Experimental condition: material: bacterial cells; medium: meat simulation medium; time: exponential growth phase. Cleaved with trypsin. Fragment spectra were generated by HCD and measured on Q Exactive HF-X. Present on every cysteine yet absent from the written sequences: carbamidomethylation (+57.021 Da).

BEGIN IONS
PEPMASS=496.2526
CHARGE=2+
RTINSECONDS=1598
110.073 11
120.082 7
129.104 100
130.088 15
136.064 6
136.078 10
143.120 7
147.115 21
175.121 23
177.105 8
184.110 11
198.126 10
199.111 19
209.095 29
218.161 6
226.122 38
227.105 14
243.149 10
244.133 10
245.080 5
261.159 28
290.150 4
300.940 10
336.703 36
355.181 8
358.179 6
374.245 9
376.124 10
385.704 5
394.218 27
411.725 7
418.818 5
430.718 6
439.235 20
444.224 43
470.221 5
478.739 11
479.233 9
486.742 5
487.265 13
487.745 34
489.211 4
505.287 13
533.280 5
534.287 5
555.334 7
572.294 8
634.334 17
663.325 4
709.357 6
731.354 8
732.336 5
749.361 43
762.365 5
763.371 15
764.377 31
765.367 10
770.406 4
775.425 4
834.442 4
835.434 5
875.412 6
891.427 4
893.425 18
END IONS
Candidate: NKDEMLNK
Match probability: 99%
PTMs: none; Theoretical neutral mass: 990.4804 Da; Mass error: +10.3 ppm; Matched intensity: 45%; Observed mass: 990.491 Da; Order taken from the database: none
Interpreted peaks: [(129.104, "y1-H2O"), (130.088, "y1-NH3"), (147.115, "y1"), (226.122, "b2-NH3"), (243.149, "b2"), (244.133, "y2-NH3"), (261.159, "y2"), (358.179, "b3"), (374.245, "y3"), (376.124, "int DEM"), (430.718, "y7-NH3(2+)"), (439.235, "y7(2+)"), (487.745, "parent-NH3(2+)"), (489.211, "int DEML"), (505.287, "y4"), (634.334, "y5"), (731.354, "b6"), (732.336, "y6-NH3"), (749.361, "y6")]